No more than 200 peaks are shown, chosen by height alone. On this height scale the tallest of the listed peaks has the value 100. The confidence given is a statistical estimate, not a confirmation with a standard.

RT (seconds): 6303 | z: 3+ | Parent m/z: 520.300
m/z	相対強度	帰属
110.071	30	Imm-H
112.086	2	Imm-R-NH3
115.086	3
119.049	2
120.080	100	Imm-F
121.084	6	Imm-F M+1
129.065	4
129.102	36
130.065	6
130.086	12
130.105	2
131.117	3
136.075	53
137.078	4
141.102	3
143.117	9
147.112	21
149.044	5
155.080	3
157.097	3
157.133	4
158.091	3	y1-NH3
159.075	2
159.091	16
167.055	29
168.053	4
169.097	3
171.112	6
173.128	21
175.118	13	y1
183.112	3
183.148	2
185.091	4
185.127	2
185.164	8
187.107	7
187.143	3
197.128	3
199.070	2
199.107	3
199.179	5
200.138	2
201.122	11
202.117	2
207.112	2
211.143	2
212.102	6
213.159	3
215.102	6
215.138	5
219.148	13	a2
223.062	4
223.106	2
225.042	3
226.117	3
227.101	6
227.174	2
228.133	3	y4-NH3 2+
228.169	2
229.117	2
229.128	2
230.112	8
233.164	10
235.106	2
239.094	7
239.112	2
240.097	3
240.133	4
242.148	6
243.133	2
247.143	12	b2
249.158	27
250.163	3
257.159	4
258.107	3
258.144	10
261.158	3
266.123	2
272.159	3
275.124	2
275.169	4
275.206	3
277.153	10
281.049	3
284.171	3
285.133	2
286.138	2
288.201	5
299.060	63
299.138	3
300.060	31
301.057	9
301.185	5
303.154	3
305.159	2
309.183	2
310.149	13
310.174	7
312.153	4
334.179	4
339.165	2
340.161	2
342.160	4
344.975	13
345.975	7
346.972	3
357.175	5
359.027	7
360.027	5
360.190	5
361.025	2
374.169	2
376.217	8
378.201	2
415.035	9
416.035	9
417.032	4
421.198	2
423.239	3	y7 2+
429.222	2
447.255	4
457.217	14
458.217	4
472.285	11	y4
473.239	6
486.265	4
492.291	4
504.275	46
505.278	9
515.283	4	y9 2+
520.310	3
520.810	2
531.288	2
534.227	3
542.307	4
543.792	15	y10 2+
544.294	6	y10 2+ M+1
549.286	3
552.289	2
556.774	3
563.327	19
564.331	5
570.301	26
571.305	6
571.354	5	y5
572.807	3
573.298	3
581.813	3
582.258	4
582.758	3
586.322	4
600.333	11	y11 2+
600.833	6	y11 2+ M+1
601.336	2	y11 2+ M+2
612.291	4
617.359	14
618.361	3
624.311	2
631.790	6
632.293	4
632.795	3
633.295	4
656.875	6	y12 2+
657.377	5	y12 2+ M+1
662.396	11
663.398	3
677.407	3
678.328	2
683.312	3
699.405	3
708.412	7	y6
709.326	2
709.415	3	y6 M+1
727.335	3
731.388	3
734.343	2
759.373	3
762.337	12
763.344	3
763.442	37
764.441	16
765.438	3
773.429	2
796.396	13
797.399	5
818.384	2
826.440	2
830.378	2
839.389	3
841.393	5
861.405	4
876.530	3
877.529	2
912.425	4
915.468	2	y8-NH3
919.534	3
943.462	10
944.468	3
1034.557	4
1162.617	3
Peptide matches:
1. VFILGPSHHVPLSR (confident)
Modified residues: none
Elemental formula: C73H115N21O17
Bond coverage: 9 of 13
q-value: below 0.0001
Protein match: Protein MEMO1 (MEMO1, A0A671TYP4)
Order taken from the database: V1-F2, P6-S7, P11-S13
Apparently also in the isolation window: TAHFLPEFLGATQK (3+, m/z 520.61): y1 147.112, y2 275.169, b3 310.149, y3 376.217, y4 447.255, b4 457.217, y5 504.275, b5 570.301, y6 617.359, b7 796.396, b8 943.462

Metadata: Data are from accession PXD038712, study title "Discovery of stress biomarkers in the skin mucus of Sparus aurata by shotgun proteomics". The sample material stems from Sparus aurata. The digestion used trypsin. These spectra were measured on Q Exactive.